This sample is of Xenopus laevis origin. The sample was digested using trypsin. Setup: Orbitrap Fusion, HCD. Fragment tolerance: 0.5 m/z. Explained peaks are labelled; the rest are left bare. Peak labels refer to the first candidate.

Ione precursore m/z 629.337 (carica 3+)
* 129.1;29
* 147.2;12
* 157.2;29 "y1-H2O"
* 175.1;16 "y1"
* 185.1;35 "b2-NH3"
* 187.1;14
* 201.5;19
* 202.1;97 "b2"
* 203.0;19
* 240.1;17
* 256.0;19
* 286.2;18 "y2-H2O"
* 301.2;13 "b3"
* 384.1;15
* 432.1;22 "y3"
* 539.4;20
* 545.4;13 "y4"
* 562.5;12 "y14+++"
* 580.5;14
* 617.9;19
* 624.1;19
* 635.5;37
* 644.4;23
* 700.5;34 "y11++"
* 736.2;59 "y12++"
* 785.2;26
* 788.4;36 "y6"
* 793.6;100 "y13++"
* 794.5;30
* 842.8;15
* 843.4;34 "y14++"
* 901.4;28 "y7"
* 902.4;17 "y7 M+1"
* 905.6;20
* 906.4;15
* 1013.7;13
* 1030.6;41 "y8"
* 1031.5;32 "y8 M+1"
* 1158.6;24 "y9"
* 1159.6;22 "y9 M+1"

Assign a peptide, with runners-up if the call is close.
SNVDALQKEINELKER - 99%